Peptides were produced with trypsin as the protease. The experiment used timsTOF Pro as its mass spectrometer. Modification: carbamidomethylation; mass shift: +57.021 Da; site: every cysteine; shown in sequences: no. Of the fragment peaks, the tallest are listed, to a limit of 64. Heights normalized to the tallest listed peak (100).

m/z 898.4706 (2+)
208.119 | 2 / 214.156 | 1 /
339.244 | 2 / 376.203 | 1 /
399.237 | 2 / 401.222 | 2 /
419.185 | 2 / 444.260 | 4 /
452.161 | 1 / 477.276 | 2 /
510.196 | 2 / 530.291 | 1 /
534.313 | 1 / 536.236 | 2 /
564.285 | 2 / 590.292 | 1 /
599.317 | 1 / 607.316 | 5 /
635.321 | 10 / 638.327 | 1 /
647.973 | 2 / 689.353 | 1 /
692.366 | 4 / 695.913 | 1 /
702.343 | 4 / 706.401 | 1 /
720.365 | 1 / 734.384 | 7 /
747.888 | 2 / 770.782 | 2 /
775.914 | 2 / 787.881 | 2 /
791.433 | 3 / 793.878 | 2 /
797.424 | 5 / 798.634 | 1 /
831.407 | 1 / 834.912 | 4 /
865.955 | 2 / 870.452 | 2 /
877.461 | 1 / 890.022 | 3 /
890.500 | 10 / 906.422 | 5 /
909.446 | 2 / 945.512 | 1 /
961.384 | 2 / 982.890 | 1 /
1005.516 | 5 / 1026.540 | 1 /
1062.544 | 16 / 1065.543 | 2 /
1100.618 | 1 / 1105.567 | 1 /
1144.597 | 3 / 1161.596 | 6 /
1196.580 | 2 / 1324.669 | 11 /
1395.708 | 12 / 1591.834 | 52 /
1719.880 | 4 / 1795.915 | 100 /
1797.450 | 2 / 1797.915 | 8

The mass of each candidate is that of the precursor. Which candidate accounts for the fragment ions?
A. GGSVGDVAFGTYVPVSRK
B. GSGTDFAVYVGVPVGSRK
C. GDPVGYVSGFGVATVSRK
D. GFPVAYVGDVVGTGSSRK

Answer: D
b and y ion matches: 0 for A, 0 for B, 0 for C and 15 for D.

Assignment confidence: 99%
Marked peaks: 477.276 y4, 692.366 y7, 791.433 y8, 890.500 y9, 1062.544 y11, 1324.669 y13, 1395.708 y14, 747.888 y15²⁺, 1591.834 y16, 401.222 b4, 635.321 b6, 734.384 b7, 906.422 b9, 1005.516 b10, 1161.596 b12, 1144.597 y12-NH3, 689.353 y14-H2O²⁺, 1795.915 prec, 530.291 internal-PVAYV